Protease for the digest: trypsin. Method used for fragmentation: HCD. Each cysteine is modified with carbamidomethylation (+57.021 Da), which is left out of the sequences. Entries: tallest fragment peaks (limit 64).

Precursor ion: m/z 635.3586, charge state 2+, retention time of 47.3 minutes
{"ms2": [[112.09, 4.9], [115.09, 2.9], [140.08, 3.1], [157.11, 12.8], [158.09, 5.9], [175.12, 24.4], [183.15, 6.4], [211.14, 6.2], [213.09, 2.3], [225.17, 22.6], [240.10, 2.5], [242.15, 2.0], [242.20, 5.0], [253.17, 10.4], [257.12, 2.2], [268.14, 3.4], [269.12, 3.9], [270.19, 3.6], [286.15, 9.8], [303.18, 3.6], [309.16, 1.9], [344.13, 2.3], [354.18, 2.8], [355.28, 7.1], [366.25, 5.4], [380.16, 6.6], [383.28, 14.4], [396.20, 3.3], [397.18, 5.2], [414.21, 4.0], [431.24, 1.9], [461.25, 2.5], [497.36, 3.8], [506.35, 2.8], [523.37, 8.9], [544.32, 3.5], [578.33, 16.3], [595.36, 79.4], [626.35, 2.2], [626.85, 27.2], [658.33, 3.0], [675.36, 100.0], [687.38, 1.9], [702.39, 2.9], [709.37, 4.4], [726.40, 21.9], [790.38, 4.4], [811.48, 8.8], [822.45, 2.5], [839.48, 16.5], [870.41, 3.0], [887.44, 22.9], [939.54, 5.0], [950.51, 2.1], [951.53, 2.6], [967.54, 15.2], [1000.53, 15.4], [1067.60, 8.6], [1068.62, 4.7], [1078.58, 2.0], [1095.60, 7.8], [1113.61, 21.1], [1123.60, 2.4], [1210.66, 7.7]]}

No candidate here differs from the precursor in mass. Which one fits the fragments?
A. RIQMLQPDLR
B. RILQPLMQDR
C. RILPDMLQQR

C fits best.

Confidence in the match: 99%
Assigned peaks:
175.12 y1 +R
303.18 y2 +Q
431.24 y3 +Q
544.32 y4 +L
675.36 y5 +M
790.38 y6 +D
887.44 y7 +P
1000.53 y8 +L
1113.61 y9 +I
270.19 b2 +RI
383.28 b3 +L
595.36 b5 +PD
726.40 b6 +M
839.48 b7 +L
967.54 b8 +Q
1095.60 b9 +Q
157.11 y1-18
158.09 y1-17
286.15 y2-17
414.21 y3-17
658.33 y5-17
870.41 y7-17
253.17 b2-17
366.25 b3-17
578.33 b5-17
709.37 b6-17
822.45 b7-17
950.51 b8-17
1078.58 b9-17
242.20 a2
355.28 a3
811.48 a7
939.54 a8
1067.60 a9
626.35 prec-18^2
626.85 prec-17^2
183.15 int. LP-28
211.14 int. LP
213.09 int. PD
242.15 int. LQ
257.12 int. QQ
344.13 int. PDM
112.09 imm(R-17)